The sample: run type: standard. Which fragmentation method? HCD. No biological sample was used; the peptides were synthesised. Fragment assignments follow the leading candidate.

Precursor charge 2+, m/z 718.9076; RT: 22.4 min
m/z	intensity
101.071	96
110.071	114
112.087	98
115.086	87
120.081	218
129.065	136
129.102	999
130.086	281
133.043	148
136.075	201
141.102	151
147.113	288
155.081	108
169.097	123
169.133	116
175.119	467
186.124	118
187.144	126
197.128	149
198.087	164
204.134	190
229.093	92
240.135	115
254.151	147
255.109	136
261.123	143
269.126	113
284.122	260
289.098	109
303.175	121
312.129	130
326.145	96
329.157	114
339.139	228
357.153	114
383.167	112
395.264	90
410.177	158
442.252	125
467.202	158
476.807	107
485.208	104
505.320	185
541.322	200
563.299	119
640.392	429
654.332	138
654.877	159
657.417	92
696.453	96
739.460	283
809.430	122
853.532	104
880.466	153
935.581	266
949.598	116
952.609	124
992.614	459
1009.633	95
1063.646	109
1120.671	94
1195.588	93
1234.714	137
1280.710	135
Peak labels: a2 = 101.071, immonium R-NH3 = 112.087, b2 = 129.065, internal GP = 155.081, internal PV-CO = 169.133, y1 = 175.119, internal PV = 197.128, internal GGGG = 229.093, internal GPV = 254.151, y2 = 303.175, a6 = 329.157, b6-H2O = 339.139, b6 = 357.153, internal PVVV = 395.264, b7-H2O = 410.177, y3-NH3 = 442.252, b8-H2O = 467.202, y8^2 = 476.807, b8 = 485.208, y9^2 = 505.320, y4-NH3 = 541.322, y5-NH3 = 640.392, y14^2 = 654.877, y5 = 657.417, y6-NH3 = 739.460, y8-NH3 = 935.581, y8 = 952.609, y9-NH3 = 992.614, y9 = 1009.633, y10-NH3 = 1063.646, y11-NH3 = 1120.671, y13-NH3 = 1234.714
Rank 1: AGGGGGAGPVVVVRQR
Confidence: highly likely
Other candidates: n/a
PTMs: none
Theoretical neutral mass: 1435.8008 Da
Cleavages seen: 7 of 15
Neutral mass: 1435.801 Da